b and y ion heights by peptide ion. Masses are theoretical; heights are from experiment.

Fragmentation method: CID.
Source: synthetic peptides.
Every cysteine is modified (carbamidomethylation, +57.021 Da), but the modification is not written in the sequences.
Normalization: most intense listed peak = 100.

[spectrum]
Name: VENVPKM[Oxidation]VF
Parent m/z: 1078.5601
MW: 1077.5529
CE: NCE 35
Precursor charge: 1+
# m/z intensidad asignación
979.49 1 y8
913.48 36 b8
850.45 11 y7
814.41 12 b7
736.41 8 y6
667.38 3 b6
637.34 100 y5
540.29 3 y4
412.19 7 y3
343.16 1 b3

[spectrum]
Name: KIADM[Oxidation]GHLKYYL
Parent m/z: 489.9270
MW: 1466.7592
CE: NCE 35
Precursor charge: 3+
# m/z intensidad asignación
882.45 3 b8
836.47 1 y6
769.37 2 b7
699.41 12 y5
670.34 98 y11++
668.84 53 b11++
632.31 1 b6
613.80 100 y10++
587.31 13 b10++
586.32 8 y4
578.28 26 y9++
520.77 46 y8++
505.78 6 b9++
458.23 7 y3
447.25 4 y7++
441.73 3 b8++
428.25 21 b4
418.74 8 y6++
385.19 10 b7++
295.17 12 y2
242.19 3 b2

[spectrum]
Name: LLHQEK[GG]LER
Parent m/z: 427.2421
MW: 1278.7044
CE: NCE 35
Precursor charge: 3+
# m/z intensidad asignación
916.48 2 y6
788.43 2 y5
659.38 3 y4
621.34 8 b5
583.82 78 y8++
553.30 6 b8++
527.28 100 y7++
492.29 6 b4
488.78 12 b7++
458.75 5 y6++
432.24 2 b6++
417.25 39 y3
394.72 4 y5++
364.23 11 b3
330.20 9 y4++
311.17 2 b5++
304.16 22 y2
246.65 3 b4++
227.18 10 b2
209.13 1 y3++
175.12 11 y1

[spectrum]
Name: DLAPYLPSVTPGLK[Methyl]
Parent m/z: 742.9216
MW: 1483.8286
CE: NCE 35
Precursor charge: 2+
# m/z intensidad asignación
1185.69 9 y11
1057.56 2 b10
956.51 2 b9
925.57 4 y9
812.49 49 y8
715.43 54 y7
673.36 31 b6
628.87 5 y12++
628.40 13 y6
593.35 100 y11++
560.27 2 b5
529.33 6 y5
428.29 3 y4
300.16 1 b3
229.12 1 b2

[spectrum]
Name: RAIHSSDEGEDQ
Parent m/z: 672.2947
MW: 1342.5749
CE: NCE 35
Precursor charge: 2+
# m/z intensidad asignación
1197.51 4 b11
1082.49 12 b10
953.44 11 b9
896.42 16 b8
779.27 15 y7
767.38 19 b7
692.24 3 y6
652.35 9 b6
599.26 100 b11++
594.24 30 y11++
577.21 16 y5
565.32 55 b5
541.75 26 b10++
477.23 2 b9++
448.71 4 b8++
448.17 3 y4
262.10 7 y2

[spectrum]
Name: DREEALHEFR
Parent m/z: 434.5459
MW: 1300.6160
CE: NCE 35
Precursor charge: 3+
# m/z intensidad asignación
714.34 61 b6
701.37 1 y5
601.26 48 b5
593.80 1 y9++
588.29 52 y4
564.26 13 b9++
530.22 25 b4
515.75 4 y8++
490.73 32 b8++
451.23 74 y3
426.20 48 b7++
401.18 6 b3
386.71 16 y6++
357.67 1 b6++
351.19 12 y5++
322.19 43 y2
301.13 4 b5++
294.65 100 y4++
272.14 3 b2
265.61 1 b4++
226.12 1 y3++
201.09 3 b3++
175.12 7 y1

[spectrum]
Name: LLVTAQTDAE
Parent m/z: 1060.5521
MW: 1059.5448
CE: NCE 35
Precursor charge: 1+
# m/z intensidad asignación
913.50 100 b9
842.46 63 b8
834.38 22 y8
735.32 19 y7
727.43 19 b7
634.27 12 y6
626.39 47 b6
563.23 17 y5
498.33 7 b5
435.17 3 y4

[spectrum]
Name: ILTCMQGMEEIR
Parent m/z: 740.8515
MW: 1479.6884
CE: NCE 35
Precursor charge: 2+
# m/z intensidad asignación
1306.58 10 b11
1254.53 35 y10
1193.50 9 b10
1153.48 23 y9
1064.46 7 b9
993.45 32 y8
935.41 9 b8
862.41 36 y7
804.37 4 b7
747.35 2 b6
734.35 50 y6
684.31 14 y11++
677.33 10 y5
627.77 100 y10++
619.29 22 b5
577.24 5 y9++
546.29 22 y4
488.25 4 b4
417.25 11 y3
328.22 4 b3
288.20 10 y2
227.18 3 b2

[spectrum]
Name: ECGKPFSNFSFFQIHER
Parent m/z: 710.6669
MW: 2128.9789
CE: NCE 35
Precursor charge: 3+
# m/z intensidad asignación
1301.56 1 b11
1210.60 1 y9
1154.49 1 b10
1067.46 2 b9
1063.53 12 y8
1000.98 2 y16++
978.44 10 b16++
976.50 15 y7
920.96 22 y15++
913.92 8 b15++
892.45 2 y14++
845.39 4 b14++
829.43 46 y6
828.40 100 y13++
806.35 1 b7
788.85 4 b13++
779.88 3 y12++
682.36 26 y5
662.83 6 y10++
651.28 2 b11++
605.80 4 y9++
577.75 4 b10++
572.25 1 b5
554.30 19 y4
534.23 1 b9++
532.27 7 y8++
488.75 9 y7++
475.20 2 b4
460.70 1 b8++
441.22 19 y3
415.22 11 y6++
347.10 1 b3
304.16 7 y2
290.08 2 b2

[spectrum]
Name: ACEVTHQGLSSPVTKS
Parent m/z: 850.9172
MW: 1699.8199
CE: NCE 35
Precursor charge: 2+
# m/z intensidad asignación
1469.76 5 y14
1467.69 15 b14
1366.64 74 b13
1340.72 10 y13
1241.65 41 y12
1170.52 41 b11
1140.60 44 y11
1083.49 28 b10
1003.54 31 y10
996.46 56 b9
883.37 21 b8
875.48 46 y9
826.35 59 b7
818.46 90 y8
815.40 64 y15++
798.40 100 b15++
735.38 26 y14++
734.35 28 b14++
705.38 28 y7
698.29 38 b6
683.82 8 b13++
670.86 15 y13++
634.29 5 b12++
621.33 18 y12++
618.35 28 y6
585.76 13 b11++
570.80 10 y11++
561.23 49 b5
542.25 5 b10++
531.31 44 y5
502.27 10 y10++
460.19 13 b4
442.19 8 b8++
438.25 3 y9++
434.26 8 y4
361.12 8 b3
335.19 18 y3

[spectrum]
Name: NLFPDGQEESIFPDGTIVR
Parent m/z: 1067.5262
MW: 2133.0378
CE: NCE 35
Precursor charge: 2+
# m/z intensidad asignación
1959.93 1 b18
1759.85 21 y16
1589.71 3 b14
1547.77 5 y14
1490.75 1 y13
1377.63 15 b12
1362.69 7 y12
1233.65 6 y11
1230.56 14 b11
1117.48 2 b10
1104.60 9 y10
1030.45 3 b9
1017.57 6 y9
1010.50 2 y18++
953.96 68 y17++
904.49 53 y8
901.41 4 b8
880.43 100 y16++
772.36 1 b7
757.42 53 y7
660.37 2 y6
545.34 12 y5
387.27 1 y3
375.20 8 b3

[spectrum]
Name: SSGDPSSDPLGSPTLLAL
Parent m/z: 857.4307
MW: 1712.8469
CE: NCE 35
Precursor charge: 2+
# m/z intensidad asignación
1511.72 33 b16
1398.64 42 b15
1367.74 25 y14
1285.55 17 b14
1183.66 6 y12
1096.62 14 y11
1087.45 53 b12
1000.42 22 b11
981.60 56 y10
943.40 58 b10
830.32 8 b9
771.46 31 y8
733.26 100 b8
714.44 17 y7
627.41 58 y6
618.24 33 b7
531.20 14 b6
444.17 3 b5
429.31 6 y4
347.12 36 b4
316.22 8 y3

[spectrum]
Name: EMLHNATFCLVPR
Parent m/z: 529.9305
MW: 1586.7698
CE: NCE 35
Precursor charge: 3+
# m/z intensidad asignación
944.43 11 b8
892.47 2 y7
797.36 18 b7
791.42 19 y6
707.34 2 b12++
696.31 4 b6
664.35 7 y11++
658.81 30 b11++
644.35 79 y5
609.28 25 b10++
607.81 5 y10++
552.73 25 b9++
539.28 5 y9++
511.23 16 b4
484.32 100 y4
482.26 2 y8++
472.72 26 b8++
446.74 9 y7++
399.18 9 b7++
396.22 46 y6++
371.24 81 y3
322.68 44 y5++
272.17 42 y2
261.09 4 b2
242.67 7 y4++
175.12 4 y1

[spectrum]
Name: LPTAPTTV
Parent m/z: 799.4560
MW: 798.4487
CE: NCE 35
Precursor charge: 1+
# m/z intensidad asignación
686.37 26 y7
682.38 26 b7
589.32 3 y6
581.33 14 b6
488.27 25 y5
480.28 4 b5
417.23 100 y4
383.23 21 b4
320.18 2 y3
312.19 3 b3